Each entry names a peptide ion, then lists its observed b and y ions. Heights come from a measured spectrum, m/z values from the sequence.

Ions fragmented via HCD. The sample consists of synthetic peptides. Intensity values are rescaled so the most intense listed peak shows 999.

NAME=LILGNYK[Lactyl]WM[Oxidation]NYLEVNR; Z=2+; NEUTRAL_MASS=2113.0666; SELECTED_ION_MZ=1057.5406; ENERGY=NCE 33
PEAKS
175.1190 = 414 "y1"
227.1754 = 731 "b2"
289.1619 = 433 "y2"
388.2303 = 627 "y3"
517.2729 = 601 "y4"
630.3569 = 426 "y5"
793.4203 = 417 "y6"
907.4632 = 494 "y7"
1054.4987 = 525 "y8"
1240.5779 = 999 "y9"
1440.6940 = 356 "y10"
1603.7573 = 176 "y11"
$$$$

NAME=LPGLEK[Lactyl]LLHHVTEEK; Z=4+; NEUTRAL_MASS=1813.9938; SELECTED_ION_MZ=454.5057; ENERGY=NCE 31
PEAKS
147.1128 = 999 "y1"
211.1441 = 933 "b2"
268.1656 = 182 "b3"
276.1554 = 446 "y2"
303.1607 = 25 "y5++"
355.7078 = 53 "b6++"
371.6901 = 54 "y6++"
381.2496 = 9 "b4"
405.1980 = 140 "y3"
412.2498 = 15 "b7++"
440.2196 = 116 "y7++"
496.7616 = 285 "y8++"
506.2457 = 176 "y4"
510.2922 = 83 "b5"
535.6263 = 305 "y13+++"
537.3213 = 20 "b9++"
553.3036 = 168 "y9++"
567.9772 = 584 "y14+++"
605.3141 = 157 "y5"
653.3617 = 303 "y10++"
710.4083 = 164 "b6"
717.8830 = 218 "y11++"
742.3730 = 148 "y6"
774.4250 = 233 "y12++"
802.9358 = 468 "y13++"
823.4924 = 60 "b7"
851.4622 = 14 "y14++"
879.4319 = 137 "y7"
992.5160 = 63 "y8"
1073.6354 = 8 "b9"
1105.6000 = 40 "y9"
$$$$

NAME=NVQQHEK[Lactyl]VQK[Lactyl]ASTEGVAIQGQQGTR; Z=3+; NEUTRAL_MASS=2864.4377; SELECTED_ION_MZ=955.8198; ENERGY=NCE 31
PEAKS
175.1190 = 230 "y1"
214.1186 = 59 "b2"
276.1666 = 67 "y2"
304.1510 = 13 "b5++"
333.1881 = 221 "y3"
342.1772 = 61 "b3"
387.6963 = 34 "y7++"
444.2383 = 145 "y8++"
461.2467 = 139 "y4"
470.2358 = 47 "b4"
518.2645 = 43 "b8++"
529.2911 = 8 "y10++"
582.2938 = 154 "b9++"
589.3052 = 133 "y5"
607.2947 = 48 "b5"
646.3267 = 999 "y6"
682.3519 = 656 "b10++"
717.8704 = 218 "b11++"
736.3373 = 164 "b6"
751.8815 = 26 "y15++"
761.3864 = 18 "b12++"
774.3853 = 611 "y7"
811.9103 = 53 "b13++"
887.4694 = 717 "y8"
904.9423 = 61 "b15++"
915.9689 = 66 "y17++"
936.4534 = 334 "b7"
954.4765 = 14 "b16++"
958.5065 = 981 "y9"
1035.5217 = 307 "b8"
1057.5748 = 150 "y10"
1065.5612 = 11 "y19++"
1114.5963 = 802 "y11"
1163.5803 = 270 "b9"
1243.6389 = 165 "y12"
1346.1703 = 51 "b24++"
1363.6964 = 83 "b10"
1431.7186 = 222 "y14"
1434.7335 = 40 "b11"
1502.7557 = 19 "y15"
1521.7656 = 21 "b12"
1702.8718 = 12 "y16"
1907.9458 = 13 "b16"
$$$$

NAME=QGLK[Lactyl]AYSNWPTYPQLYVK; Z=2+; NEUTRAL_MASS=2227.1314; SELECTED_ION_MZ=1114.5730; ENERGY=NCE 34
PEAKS
147.1128 = 191 "y1"
186.0873 = 145 "b2"
246.1812 = 61 "y2"
299.1714 = 430 "b3"
409.2445 = 188 "y3"
499.2875 = 64 "b4"
522.3286 = 105 "y4"
570.3246 = 67 "b5"
747.4399 = 999 "y6"
910.5033 = 136 "y7"
1108.6038 = 705 "y9"
1294.6830 = 132 "y10"
1495.7579 = 195 "y12"
1658.8213 = 132 "y13"
1729.8584 = 74 "y14"
$$$$

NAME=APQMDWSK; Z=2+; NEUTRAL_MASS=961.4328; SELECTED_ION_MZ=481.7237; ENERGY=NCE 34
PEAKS
147.1128 = 311 "y1"
169.0972 = 201 "b2"
234.1448 = 336 "y2"
297.1557 = 54 "b3"
397.6787 = 15 "y6++"
420.2242 = 444 "y3"
428.1962 = 17 "b4"
446.2051 = 999 "y7++"
535.2511 = 249 "y4"
666.2916 = 642 "y5"
794.3502 = 571 "y6"
891.4029 = 132 "y7"
$$$$

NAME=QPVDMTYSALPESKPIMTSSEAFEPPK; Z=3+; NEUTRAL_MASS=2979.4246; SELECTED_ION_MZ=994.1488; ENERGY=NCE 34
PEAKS
147.1128 = 762 "y1"
171.1128 = 186 "y3++"
226.1186 = 297 "b2"
244.1656 = 388 "y2"
325.1870 = 184 "b3"
341.2183 = 220 "y3"
824.9162 = 378 "y15++"
994.5059 = 999 "y18++"
1073.5404 = 569 "y20++"
1648.8251 = 776 "y15"
$$$$